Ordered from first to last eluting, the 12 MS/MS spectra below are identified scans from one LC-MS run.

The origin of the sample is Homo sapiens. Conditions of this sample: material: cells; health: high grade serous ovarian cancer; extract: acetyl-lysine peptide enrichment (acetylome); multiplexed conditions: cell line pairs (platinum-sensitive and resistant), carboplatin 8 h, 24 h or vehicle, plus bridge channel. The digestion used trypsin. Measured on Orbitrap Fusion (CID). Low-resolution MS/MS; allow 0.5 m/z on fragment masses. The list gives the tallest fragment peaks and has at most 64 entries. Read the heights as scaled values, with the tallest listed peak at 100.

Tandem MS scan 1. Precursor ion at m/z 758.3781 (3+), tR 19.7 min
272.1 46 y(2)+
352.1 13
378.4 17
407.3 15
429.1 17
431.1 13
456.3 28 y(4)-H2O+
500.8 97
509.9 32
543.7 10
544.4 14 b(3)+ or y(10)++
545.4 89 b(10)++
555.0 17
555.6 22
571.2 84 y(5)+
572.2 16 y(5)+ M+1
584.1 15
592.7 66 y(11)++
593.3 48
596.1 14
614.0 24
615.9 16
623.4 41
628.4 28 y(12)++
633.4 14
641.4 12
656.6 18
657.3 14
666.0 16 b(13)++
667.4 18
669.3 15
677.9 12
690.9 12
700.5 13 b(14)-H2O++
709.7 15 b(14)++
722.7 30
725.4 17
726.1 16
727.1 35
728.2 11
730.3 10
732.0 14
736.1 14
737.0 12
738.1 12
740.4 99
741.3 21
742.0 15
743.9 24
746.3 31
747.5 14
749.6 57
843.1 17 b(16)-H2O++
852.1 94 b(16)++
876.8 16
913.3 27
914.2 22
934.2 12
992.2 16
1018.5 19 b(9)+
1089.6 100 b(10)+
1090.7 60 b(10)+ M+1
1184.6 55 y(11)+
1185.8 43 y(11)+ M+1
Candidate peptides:
  [+229.1629]-TVNATGSSAAPGSSDK[+42.0106]PSDPR | very likely
Modified residues: a TMT 6/10/11-plex tag on the N-terminus and acetylation on K16
Monoisotopic mass: 2272.1134 Da
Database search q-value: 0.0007
Source protein: Zinc finger CCCH domain-containing protein 4 (ZC3H4, Q9UPT8)

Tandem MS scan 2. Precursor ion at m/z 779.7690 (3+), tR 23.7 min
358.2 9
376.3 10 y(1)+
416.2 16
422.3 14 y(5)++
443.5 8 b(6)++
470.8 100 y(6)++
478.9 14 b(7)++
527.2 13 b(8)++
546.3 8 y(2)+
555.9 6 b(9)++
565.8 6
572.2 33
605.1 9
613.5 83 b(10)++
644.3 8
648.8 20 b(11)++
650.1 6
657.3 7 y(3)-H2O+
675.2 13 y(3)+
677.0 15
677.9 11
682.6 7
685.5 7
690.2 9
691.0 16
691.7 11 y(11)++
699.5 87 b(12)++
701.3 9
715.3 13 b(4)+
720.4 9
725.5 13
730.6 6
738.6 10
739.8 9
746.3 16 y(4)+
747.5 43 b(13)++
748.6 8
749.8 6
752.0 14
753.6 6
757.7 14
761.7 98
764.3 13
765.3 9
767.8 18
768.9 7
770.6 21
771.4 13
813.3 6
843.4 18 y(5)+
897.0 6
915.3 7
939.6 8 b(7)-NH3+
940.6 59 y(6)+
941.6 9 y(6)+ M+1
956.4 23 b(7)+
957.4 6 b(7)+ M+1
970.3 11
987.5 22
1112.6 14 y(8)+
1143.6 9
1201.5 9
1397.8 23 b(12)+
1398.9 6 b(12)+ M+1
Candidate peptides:
  [+229.1629]-RQSNVAAPGDATPPAEK[+42.0106]K[+229.1629] | near certain
Modified residues: a TMT 6/10/11-plex tag on the N-terminus, acetylation on K17 and a TMT 6/10/11-plex tag on K18
Monoisotopic mass: 2336.2854 Da
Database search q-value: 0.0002
Source protein: Serine/threonine-protein phosphatase 1 regulatory subunit 10 (PPP1R10, Q96QC0)

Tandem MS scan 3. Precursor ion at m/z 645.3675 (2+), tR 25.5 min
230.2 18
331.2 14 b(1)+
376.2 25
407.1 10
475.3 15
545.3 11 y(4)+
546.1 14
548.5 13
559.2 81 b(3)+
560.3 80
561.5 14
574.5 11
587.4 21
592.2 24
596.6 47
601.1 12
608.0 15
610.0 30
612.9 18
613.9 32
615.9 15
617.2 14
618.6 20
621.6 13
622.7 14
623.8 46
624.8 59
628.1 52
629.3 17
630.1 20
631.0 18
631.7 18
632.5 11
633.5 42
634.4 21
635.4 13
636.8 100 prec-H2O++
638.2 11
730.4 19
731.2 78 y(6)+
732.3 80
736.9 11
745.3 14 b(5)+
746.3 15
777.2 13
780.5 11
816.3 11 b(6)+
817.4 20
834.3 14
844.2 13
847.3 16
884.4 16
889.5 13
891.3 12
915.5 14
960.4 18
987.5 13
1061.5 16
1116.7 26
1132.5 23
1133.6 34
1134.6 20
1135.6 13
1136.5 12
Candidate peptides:
  [+229.1629]-TLDSVAK[+42.0106]ER | very likely
Modified residues: a TMT 6/10/11-plex tag on the N-terminus and acetylation on K7
Monoisotopic mass: 1288.7190 Da
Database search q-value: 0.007
Source protein: Prelamin-A/C (LMNA, P02545)

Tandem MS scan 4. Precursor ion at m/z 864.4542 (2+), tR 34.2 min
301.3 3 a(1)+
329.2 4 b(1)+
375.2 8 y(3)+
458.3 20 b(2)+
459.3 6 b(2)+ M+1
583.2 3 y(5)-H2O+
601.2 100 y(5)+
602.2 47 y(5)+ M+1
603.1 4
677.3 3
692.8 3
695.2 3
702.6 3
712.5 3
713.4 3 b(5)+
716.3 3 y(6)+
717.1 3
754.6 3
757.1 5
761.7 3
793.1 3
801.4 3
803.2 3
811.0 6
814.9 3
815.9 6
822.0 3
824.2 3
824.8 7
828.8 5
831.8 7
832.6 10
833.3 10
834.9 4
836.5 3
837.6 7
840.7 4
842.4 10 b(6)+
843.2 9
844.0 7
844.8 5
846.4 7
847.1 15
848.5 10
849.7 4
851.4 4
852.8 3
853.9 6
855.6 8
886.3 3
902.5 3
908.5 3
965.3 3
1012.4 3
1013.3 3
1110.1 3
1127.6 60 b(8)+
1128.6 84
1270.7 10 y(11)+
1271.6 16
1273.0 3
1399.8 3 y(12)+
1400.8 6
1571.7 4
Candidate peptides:
  [+229.1629]-VEPASEK[+42.0106]DPESLR | near certain
Modified residues: a TMT 6/10/11-plex tag on the N-terminus and acetylation on K7
Monoisotopic mass: 1726.8940 Da
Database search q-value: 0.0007
Source protein: ETS translocation variant 3 (ETV3, P41162)

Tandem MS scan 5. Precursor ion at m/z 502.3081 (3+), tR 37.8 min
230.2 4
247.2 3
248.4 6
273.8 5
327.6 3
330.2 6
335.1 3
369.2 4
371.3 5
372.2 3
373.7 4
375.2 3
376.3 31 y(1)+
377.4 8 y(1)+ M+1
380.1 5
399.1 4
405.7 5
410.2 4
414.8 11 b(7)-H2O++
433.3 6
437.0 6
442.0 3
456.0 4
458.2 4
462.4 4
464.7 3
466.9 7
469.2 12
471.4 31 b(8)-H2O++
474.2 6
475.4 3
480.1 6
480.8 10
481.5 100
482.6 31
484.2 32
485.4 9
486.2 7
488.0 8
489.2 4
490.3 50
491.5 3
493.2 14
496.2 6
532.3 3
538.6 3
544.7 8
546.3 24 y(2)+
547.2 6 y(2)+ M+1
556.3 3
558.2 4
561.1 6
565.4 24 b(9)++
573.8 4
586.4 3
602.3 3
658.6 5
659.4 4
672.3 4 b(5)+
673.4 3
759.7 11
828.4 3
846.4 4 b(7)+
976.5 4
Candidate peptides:
  [+229.1629]-VNASASSLK[+42.0106]K[+229.1629] | near certain
Modified residues: a TMT 6/10/11-plex tag on the N-terminus, acetylation on K9 and a TMT 6/10/11-plex tag on K10
Monoisotopic mass: 1503.9026 Da
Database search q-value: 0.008
Source protein: Fascin (FSCN1, Q16658)

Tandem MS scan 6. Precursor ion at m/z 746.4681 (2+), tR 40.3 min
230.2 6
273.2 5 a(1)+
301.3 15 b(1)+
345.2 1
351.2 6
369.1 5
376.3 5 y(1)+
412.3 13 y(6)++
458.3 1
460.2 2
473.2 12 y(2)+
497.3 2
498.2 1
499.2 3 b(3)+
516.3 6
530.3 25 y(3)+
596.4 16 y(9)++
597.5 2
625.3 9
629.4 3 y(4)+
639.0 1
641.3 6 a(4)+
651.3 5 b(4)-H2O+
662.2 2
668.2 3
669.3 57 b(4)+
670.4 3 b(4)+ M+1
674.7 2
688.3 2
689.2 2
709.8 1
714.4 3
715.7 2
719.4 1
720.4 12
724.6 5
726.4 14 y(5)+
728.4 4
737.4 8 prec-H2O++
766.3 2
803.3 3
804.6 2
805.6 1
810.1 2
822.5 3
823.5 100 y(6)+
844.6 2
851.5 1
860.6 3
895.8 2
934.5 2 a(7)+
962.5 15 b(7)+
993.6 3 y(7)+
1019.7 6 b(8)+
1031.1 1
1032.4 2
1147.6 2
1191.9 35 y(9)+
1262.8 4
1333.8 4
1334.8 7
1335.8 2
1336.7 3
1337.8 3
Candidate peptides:
  [+229.1629]-APTK[+42.0106]PPVGPK[+229.1629] | near certain
Modified residues: a TMT 6/10/11-plex tag on the N-terminus, acetylation on K4 and a TMT 6/10/11-plex tag on K10
Monoisotopic mass: 1490.9226 Da
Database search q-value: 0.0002
Source protein: ELL-associated factor 1 (EAF1, Q96JC9)

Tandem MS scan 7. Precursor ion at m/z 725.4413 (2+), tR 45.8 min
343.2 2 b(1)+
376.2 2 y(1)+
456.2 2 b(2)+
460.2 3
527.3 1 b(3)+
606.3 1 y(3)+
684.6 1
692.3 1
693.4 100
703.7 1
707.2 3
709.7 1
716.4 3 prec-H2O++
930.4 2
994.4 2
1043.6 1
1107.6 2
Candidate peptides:
  [+229.1629]-LIAM[+15.9949]K[+42.0106]TEK[+229.1629] | very likely
Modified residues: a TMT 6/10/11-plex tag on the N-terminus, oxidation on M4, acetylation on K5 and a TMT 6/10/11-plex tag on K8
Monoisotopic mass: 1448.8678 Da
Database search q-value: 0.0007
Source protein: Nuclear receptor coactivator 2 (NCOA2, Q15596)

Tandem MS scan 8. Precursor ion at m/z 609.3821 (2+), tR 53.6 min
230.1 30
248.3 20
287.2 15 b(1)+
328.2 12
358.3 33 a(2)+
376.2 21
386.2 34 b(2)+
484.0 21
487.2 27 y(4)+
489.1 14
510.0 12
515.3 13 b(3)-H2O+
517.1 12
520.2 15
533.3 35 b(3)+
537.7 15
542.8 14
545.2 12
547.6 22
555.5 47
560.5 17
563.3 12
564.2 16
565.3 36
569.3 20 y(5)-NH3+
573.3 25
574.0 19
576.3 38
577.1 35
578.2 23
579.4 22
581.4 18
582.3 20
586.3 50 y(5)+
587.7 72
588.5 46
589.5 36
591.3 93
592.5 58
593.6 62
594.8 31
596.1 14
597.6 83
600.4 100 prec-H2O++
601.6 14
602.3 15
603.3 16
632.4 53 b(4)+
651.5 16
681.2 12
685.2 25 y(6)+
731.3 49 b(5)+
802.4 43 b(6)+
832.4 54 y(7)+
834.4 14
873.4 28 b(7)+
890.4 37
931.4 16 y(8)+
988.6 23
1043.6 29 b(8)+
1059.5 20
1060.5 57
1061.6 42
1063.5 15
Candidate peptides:
  [+229.1629]-GVFVVAAK[+42.0106]R | near certain
Modified residues: a TMT 6/10/11-plex tag on the N-terminus and acetylation on K8
Monoisotopic mass: 1216.7495 Da
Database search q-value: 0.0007
Source protein: 3-ketoacyl-CoA thiolase, mitochondrial (ACAA2, P42765)

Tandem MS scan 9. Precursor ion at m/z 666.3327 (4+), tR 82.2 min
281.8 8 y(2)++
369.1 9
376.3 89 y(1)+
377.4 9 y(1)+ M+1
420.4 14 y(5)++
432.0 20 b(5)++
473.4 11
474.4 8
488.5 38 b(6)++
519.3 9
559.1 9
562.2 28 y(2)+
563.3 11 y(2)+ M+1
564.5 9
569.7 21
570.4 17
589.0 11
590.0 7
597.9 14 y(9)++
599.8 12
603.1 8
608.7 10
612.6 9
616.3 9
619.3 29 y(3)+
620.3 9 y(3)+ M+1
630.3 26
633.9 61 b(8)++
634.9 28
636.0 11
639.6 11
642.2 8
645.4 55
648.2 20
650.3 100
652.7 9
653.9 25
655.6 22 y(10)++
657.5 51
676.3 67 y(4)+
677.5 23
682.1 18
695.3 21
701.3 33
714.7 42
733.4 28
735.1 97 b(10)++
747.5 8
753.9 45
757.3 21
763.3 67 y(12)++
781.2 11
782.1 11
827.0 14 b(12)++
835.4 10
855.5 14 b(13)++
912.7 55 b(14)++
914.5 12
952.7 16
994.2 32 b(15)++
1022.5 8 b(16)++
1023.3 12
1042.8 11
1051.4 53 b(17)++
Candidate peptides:
  [+229.1629]-HYGFQLYQSDPSGNYGGWK[+229.1629] | near certain
Modified residues: a TMT 6/10/11-plex tag on the N-terminus and a TMT 6/10/11-plex tag on K19
Monoisotopic mass: 2661.3018 Da
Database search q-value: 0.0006
Source protein: Proteasome subunit alpha type-4 (PSMA4, P25789)

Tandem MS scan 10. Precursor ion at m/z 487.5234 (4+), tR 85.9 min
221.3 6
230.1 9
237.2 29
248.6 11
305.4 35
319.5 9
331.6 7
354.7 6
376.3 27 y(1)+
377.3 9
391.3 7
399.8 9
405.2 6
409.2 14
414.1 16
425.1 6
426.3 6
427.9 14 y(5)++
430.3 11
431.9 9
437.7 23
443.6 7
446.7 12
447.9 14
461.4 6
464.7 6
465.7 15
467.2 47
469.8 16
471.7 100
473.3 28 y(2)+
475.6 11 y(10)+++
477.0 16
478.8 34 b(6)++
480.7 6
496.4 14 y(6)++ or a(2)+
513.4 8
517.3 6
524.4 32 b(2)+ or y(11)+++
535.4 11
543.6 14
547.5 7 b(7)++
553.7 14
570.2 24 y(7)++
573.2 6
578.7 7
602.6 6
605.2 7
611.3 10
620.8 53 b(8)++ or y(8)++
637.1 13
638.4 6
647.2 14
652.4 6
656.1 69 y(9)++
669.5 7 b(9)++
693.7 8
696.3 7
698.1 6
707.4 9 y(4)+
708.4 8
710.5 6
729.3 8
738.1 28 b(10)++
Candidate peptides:
  [+229.1629]-M[+15.9949]FIATFHFPHPK[+229.1629] | near certain
Modified residues: a TMT 6/10/11-plex tag on the N-terminus, oxidation on M1 and a TMT 6/10/11-plex tag on K12
Monoisotopic mass: 1946.0642 Da
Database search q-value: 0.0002
Source protein: Torsin-3A (TOR3A, Q9H497)

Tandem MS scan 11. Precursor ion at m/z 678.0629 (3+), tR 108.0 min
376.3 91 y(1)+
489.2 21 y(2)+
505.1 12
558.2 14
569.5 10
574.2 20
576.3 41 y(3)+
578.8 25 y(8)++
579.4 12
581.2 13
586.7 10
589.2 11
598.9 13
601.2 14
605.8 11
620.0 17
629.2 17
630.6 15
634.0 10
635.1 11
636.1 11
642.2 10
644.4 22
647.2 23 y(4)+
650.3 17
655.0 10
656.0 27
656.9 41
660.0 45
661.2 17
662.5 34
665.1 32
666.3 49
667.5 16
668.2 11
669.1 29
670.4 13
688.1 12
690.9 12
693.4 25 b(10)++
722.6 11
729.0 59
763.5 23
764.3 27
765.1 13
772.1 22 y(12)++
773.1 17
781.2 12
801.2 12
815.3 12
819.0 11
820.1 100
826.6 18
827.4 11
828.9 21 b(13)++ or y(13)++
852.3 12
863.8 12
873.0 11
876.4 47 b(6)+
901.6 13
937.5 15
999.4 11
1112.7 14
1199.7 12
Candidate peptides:
  [+229.1629]-M[+15.9949]ISDAIPELK[+42.0106]ASIK[+229.1629] | very likely
Modified residues: a TMT 6/10/11-plex tag on the N-terminus, oxidation on M1, acetylation on K10 and a TMT 6/10/11-plex tag on K14
Monoisotopic mass: 2031.1692 Da
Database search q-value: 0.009
Source protein: Malate dehydrogenase, mitochondrial (MDH2, P40926)

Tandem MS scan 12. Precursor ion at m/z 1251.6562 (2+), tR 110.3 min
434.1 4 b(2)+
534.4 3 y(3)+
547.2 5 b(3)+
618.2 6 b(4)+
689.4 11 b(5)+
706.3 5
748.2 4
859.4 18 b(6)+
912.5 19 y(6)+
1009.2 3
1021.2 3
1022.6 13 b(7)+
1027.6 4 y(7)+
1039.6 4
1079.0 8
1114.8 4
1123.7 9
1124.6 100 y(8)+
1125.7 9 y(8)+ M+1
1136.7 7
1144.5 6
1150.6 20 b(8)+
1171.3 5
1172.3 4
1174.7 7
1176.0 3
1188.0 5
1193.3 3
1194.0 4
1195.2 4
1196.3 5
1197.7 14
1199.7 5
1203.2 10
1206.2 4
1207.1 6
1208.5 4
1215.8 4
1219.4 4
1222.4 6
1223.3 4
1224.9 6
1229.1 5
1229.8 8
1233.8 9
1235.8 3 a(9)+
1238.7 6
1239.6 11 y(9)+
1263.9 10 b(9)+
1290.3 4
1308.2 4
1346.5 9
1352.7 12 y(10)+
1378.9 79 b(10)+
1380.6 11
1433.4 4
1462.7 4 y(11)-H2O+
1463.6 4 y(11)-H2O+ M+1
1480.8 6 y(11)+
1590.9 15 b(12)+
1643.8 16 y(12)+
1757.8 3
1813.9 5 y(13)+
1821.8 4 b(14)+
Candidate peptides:
  [+229.1629]-FGIAAK[+42.0106]YQIDPDAC[+57.0215]FSAK[+229.1629] | near certain
Modified residues: a TMT 6/10/11-plex tag on the N-terminus, acetylation on K6, carbamidomethylation on C14 and a TMT 6/10/11-plex tag on K18
Monoisotopic mass: 2501.3030 Da
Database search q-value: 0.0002
Source protein: Non-selective voltage-gated ion channel VDAC1 (VDAC1, P21796)